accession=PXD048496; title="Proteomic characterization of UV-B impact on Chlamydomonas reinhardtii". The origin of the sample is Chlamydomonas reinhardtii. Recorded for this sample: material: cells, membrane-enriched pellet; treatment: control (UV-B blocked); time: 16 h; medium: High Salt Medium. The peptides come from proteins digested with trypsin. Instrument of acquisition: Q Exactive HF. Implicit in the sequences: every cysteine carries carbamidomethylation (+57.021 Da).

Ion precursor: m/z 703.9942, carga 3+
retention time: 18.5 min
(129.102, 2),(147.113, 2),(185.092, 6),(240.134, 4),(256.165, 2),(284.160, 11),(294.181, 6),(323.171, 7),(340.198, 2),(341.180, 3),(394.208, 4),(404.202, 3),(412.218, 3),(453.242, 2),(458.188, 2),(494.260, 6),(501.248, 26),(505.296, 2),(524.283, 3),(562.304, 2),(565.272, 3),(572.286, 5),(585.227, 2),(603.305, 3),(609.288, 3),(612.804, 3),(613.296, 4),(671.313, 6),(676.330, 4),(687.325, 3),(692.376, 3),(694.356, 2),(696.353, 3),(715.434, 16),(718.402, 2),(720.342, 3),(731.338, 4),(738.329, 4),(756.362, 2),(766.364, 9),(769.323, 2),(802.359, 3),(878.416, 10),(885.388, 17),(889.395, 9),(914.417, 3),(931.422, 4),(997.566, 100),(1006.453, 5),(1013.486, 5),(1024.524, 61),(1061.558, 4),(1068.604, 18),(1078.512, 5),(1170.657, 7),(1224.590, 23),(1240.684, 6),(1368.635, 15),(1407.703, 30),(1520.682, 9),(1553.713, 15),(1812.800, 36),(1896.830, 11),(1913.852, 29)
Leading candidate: VPTGSDGGAGSPNKFEDAEFK
Probability: 99%
Precursor error: -2.0 ppm; Matched intensity: 29%; Cleavages seen: 13 of 20; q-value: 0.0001; Organism: Chlamydomonas reinhardtii; Observed mass: 2108.961 Da
Marked peaks:
- y(1)-H2O, 129.102
- y(1), 147.113
- y(2), 294.181
- internal PNK, 340.198
- internal PTGSD, 458.188
- y(4), 494.260
- y(5), 609.288
- y(10)²⁺, 612.804
- b(14)²⁺, 613.296
- y(13)²⁺, 720.342
- internal PNKFED, 731.338
- y(6), 738.329
- y(8), 1013.486
- y(10), 1224.590
- y(12), 1368.635
- y(15), 1553.713
- y(18), 1812.800
- y(19)-NH3, 1896.830
- y(19), 1913.852